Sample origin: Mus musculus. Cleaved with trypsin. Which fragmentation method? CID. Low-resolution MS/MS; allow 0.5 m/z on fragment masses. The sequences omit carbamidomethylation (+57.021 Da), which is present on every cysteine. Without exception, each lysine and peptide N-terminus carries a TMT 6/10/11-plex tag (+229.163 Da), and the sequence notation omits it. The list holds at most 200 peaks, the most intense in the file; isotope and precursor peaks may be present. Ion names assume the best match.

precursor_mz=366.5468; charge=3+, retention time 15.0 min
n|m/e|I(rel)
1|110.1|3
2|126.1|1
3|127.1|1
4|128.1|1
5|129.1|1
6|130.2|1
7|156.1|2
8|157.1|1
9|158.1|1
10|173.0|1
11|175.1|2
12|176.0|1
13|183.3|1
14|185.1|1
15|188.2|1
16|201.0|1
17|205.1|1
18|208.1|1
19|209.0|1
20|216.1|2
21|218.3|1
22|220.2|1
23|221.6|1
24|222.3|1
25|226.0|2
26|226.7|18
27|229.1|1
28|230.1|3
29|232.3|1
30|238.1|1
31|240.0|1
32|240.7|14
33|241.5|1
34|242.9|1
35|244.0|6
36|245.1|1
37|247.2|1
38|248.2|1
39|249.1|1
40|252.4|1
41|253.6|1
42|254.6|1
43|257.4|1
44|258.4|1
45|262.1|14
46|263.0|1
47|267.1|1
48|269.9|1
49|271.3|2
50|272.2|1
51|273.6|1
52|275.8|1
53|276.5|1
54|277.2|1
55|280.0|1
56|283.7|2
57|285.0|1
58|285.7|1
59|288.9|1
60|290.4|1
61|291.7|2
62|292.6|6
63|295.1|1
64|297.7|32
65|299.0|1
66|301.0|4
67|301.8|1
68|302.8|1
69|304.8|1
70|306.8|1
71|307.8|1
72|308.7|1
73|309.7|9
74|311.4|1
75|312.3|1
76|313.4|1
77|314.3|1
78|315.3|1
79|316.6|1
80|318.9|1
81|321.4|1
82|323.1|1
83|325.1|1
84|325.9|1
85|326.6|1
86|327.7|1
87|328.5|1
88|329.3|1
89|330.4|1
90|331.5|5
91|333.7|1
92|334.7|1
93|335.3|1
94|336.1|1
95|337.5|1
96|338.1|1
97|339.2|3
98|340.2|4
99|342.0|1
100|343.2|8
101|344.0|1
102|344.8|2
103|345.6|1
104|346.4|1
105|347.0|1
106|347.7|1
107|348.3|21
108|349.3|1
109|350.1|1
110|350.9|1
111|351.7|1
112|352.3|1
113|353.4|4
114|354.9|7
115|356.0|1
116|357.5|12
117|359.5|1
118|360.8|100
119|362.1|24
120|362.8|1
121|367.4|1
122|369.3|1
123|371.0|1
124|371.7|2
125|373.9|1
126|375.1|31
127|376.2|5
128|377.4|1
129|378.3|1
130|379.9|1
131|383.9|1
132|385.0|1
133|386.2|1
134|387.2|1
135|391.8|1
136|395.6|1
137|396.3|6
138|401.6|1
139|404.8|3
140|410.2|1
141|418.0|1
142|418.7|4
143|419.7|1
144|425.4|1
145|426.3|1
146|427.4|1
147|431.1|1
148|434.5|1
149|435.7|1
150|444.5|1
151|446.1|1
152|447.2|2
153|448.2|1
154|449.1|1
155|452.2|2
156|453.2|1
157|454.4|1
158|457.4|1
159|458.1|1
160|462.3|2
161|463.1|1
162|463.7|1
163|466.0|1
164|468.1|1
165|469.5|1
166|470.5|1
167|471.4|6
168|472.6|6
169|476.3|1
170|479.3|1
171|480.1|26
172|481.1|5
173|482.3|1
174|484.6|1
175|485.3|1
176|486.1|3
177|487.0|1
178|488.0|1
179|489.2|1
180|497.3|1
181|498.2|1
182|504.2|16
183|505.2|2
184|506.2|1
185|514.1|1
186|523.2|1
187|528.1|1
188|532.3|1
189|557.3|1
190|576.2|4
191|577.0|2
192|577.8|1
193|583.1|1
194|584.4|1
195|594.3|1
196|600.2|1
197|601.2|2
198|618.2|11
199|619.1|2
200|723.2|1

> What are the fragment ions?
175.1 [y1+ +R], 262.1 [y2+ +S], 375.1 [y3+ +I], 504.2 [y4+ +E], 618.2 [y5+ +N], 309.7 [y5++], 343.2 [b1+ +L], 480.1 [b2+ +H], 240.7 [b2++], 297.7 [b3++ +N], 362.1 [b4++ +E], 418.7 [b5++ +I], 452.2 [a2+], 360.8 [parent-H2O+++], 110.1 [imm H], 376.2 [y3+ M+1], 481.1 [b2+ M+1], 505.2 [y4+ M+1], 619.1 [y5+ M+1]

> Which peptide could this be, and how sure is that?
LHNEISR
Certainty: 0.99
Alternatives: none in contention

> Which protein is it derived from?
Intraflagellar transport protein 57 homolog (Ift57, Q8BXG3), residues 289 to 295.